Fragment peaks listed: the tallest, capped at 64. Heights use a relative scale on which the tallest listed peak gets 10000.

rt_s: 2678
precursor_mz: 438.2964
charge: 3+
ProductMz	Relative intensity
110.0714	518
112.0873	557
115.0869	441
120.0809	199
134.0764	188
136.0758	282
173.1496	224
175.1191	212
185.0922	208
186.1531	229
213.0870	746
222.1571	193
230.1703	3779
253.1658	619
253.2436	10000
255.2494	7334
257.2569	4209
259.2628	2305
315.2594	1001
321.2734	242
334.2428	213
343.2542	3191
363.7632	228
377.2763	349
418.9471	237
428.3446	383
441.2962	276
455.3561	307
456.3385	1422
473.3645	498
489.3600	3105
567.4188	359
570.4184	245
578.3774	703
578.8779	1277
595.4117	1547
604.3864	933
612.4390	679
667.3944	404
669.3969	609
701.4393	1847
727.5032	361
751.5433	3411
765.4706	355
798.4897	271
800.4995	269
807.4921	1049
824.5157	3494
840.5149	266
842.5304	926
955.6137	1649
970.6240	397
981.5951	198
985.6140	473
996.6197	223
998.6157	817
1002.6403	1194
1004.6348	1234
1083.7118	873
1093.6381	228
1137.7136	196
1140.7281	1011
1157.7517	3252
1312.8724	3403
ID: [TMT6plex]-LIRPDLK[TMT6plex] (99%)
Molecular formula: C55[13C]8H111N13[15N]2O14 | Matched intensity: 35% | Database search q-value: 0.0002 | Source protein: Asparagine synthetase [glutamine-hydrolyzing] (KIW84_052709, A0A9D5ACB3) | Position in protein: 416-422 | Species: Pisum sativum
Annotated peaks: 230.1703 [intact tag]; 824.5157 [b5]; 1312.8724 [precursor]; 343.2542 [b1]; 489.3600 [y2]; 701.4393 [y4]; 595.4117 [b3-17]; 456.3385 [b2]; 807.4921 [b5-17]; 315.2594 [a1]; 604.3864 [y3]; 612.4390 [b3]; 112.0873 [imm. R-17]; 970.6240 [y6]; 428.3446 [a2]; 840.5149 [y5-17]

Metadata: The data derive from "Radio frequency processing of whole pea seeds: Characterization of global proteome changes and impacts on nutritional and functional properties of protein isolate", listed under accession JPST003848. Sample species: Lathyrus oleraceus subsp. oleraceus. Conditions of this sample: material: seed protein isolate. Cleaved with trypsin. The peptides were measured on Q Exactive.